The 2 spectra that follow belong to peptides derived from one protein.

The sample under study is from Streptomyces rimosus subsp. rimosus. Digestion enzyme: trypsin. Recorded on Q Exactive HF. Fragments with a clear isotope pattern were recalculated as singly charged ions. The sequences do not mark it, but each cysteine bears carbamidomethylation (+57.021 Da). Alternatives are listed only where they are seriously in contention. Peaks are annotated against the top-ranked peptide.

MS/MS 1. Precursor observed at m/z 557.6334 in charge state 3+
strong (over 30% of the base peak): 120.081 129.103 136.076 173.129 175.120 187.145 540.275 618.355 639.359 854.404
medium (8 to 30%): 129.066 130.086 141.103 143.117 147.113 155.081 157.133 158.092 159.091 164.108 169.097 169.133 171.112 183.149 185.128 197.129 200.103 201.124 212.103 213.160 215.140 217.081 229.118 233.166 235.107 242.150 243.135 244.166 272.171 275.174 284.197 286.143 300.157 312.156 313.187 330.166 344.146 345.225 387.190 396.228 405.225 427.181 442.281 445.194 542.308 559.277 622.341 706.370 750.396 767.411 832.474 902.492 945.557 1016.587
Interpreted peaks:
* 175.120 = y1
* 542.308 = y5
* 639.359 = y6
* 767.411 = y7
* 201.124 = b2
* 330.166 = b3
* 387.190 = b4
* 158.092 = y1-17
* 622.341 = y6-17
* 750.396 = y7-17
* 312.156 = b3-18
* 173.129 = a2
* 284.197 = internal-GIL
* 286.143 = internal-VEG
* 300.157 = internal-EGI
* 136.076 = Imm-Y
Call: TVEGILYQQPPAAQR, 0.99

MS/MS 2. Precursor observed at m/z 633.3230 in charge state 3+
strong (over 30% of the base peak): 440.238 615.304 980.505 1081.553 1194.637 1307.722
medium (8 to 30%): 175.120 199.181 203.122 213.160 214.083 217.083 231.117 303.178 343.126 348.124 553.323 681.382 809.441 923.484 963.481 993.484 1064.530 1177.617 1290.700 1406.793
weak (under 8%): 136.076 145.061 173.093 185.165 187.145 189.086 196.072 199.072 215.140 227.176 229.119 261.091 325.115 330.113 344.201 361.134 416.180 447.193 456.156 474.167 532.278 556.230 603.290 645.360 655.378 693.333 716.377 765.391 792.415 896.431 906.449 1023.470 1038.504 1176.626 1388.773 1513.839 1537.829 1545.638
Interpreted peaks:
* 175.120 = y1
* 303.178 = y2
* 440.238 = y3
* 553.323 = y4
* 681.382 = y5
* 809.441 = y6
* 923.484 = y7
* 980.505 = y8
* 1081.553 = y9
* 1194.637 = y10
* 1307.722 = y11
* 1406.793 = y12
* 1537.829 = y13
* 145.061 = b2
* 361.134 = b4
* 792.415 = y6-17
* 906.449 = y7-17
* 963.481 = y8-17
* 1064.530 = y9-17
* 532.278 = y9-18^2
* 1176.626 = y10-18
* 1177.617 = y10-17
* 1290.700 = y11-17
* 645.360 = y11-18^2
* 1388.773 = y12-18
* 214.083 = b3-18
* 343.126 = b4-18
* 474.167 = b5-18
* 185.165 = internal-VL-28
* 187.145 = internal-LT-28
* 189.086 = internal-SE-28
* 199.072 = internal-SE-18
* 199.181 = internal-LL-28
* 203.122 = internal-MV-28
* 213.160 = internal-VL
* 215.140 = internal-LT
* 217.083 = internal-SE
* 227.176 = internal-LL
* 231.117 = internal-MV
* 261.091 = internal-EM
* 330.113 = internal-SEM-18
* 344.201 = internal-MVL
* 348.124 = internal-SEM
* 447.193 = internal-SEMV
Call: GSSEMVLLTGNQQIHQR, 0.99

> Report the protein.
LppX_LprAFG lipoprotein (SRIMR7_37200, A0ABY3ZDB8).

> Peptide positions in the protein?
GSSEMVLLTGNQQIHQR (100-116), TVEGILYQQPPAAQR (117-131).

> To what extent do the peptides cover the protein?
Covered: 32 of 302 residues = 11%.